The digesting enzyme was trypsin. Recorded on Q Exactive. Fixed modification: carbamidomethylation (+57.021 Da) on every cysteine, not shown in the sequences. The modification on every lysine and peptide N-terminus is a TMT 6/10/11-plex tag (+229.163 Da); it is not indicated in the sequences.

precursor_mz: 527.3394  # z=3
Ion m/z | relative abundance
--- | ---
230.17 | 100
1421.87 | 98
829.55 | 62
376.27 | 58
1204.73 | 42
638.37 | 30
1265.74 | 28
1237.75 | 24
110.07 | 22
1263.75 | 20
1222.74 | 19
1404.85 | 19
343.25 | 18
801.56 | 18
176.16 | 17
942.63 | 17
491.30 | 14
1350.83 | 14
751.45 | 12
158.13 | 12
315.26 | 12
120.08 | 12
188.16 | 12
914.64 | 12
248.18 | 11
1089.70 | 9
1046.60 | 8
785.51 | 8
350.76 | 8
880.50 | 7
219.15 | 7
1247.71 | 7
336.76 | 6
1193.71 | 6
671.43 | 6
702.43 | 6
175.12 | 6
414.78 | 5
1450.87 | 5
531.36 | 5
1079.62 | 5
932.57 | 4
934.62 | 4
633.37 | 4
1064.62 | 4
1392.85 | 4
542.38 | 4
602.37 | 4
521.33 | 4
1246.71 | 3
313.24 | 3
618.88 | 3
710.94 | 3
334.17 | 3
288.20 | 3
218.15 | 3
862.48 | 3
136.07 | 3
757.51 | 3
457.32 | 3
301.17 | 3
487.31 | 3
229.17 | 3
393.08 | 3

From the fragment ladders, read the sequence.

The precursor ion at m/z 527.3394 carries charge 3+, so its neutral mass is 1578.996 Da.

y series read C-terminus first; origin at water plus a proton (19.018):
y1 376.27: +357.25 = K(+229.16)
y2 491.30: +115.03 = D
y3 638.37: +147.07 = F
y4 751.45: +113.08 = L/I
y5 880.50: +129.05 = E
y6 1237.75: +357.25 = K(+229.16)
From the last y ion to the intact peptide (MH+): 342.25 = L/I with the terminal +229.16

b ladder, read from the N-terminal end, beginning with a proton (1.007):
b1 343.25: +342.24 = L/I with the terminal +229.16
b3 829.55: +486.30 = perhaps E + K(+229.16) (order unknown)
b4 942.63: +113.08 = L/I
b5 1089.70: +147.07 = F
b6 1204.73: +115.03 = D
The whole peptide (MH+ - H2O) lies 357.26 above the last b ion, matching K(+229.16)

Sequence matched: IKEIFDK (theoretical mass 1578.995 Da). The mass differences alone cannot distinguish L from I.

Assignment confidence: near certain
Assigned peaks:
120.08  immonium F
230.17  whole tag
315.26  a1
343.25  b1
350.76  b2++
376.27  y1
491.30  y2
521.33  parent-H2O+++
638.37  y3
751.45  y4
801.56  a3
829.55  b3
862.48  y5-H2O
880.50  y5
914.64  a4
942.63  b4
1089.70  b5
1204.73  b6
1237.75  y6